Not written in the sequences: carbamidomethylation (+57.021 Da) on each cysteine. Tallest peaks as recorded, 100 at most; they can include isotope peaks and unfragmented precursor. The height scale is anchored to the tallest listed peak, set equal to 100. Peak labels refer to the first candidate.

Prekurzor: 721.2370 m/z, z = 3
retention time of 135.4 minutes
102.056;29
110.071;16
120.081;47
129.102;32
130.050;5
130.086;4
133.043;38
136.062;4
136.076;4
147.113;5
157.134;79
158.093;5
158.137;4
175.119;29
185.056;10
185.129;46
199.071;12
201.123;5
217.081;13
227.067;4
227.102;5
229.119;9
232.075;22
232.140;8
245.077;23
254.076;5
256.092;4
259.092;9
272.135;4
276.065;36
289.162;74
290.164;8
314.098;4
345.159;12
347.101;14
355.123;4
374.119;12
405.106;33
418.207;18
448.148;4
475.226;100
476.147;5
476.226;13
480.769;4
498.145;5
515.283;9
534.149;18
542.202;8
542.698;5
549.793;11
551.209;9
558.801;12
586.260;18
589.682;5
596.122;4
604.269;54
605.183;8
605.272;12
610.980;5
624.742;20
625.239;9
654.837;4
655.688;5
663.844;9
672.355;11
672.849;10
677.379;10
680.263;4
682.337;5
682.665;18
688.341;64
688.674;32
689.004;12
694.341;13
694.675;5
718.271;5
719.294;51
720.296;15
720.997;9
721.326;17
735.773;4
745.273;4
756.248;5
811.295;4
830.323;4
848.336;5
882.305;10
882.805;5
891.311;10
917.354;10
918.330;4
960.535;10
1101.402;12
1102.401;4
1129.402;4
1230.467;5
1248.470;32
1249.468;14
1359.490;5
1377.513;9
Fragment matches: y1 at 175.119 | y2 at 232.140 | y3 at 289.162 | y4 at 418.207 | y5 at 475.226 | y6 at 604.269 | y7 at 719.294 | y8 at 848.336 | b2 at 185.129 | b3 at 345.159 | b6 at 718.271 | y1-NH3 at 158.093 | y3-NH3 at 272.135 | y6-H2O at 586.260 | y8-H2O at 830.323 | y9-H3PO4 at 917.354 | a2 at 157.134 | int(DE-CO) at 217.081 | int(DE-H2O) at 227.067 | int(AC) at 232.075 | int(DE) at 245.077 | int(EE) at 259.092 | int(CD) at 276.065 | int(ACD) at 347.101 | int(DEE) at 374.119 | int(CDE) at 405.106 | int(ACDE) at 476.147 | int(CDEE) at 534.149 | immonium E at 102.056 | immonium F at 120.081 | immonium C(cam) at 133.043 | a2 iso1 at 158.137 | y3 iso1 at 290.164 | y5 iso1 at 476.226 | y6 iso1 at 605.272 | y7 iso1 at 720.296
Match: IACDEEFS(+79.97)DS(+79.97)EDEGEGGR
Confidence: very high, 99%
Error: +1.1 ppm | Explained intensity: 59% | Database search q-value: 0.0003 | Species: Homo sapiens | Precursor neutral mass: 2160.689 Da | Stretches of unproven order: I1-A2, D4-E6, F7-S10

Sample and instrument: Organism: Homo sapiens. The sample: health: multiple myeloma; strain: AMO-1; extract: phosphopeptide enrichment (Fe3+-IMAC). Peptides were produced with trypsin as the protease. For these measurements the instrument was Q Exactive Plus and fragmentation was done by HCD.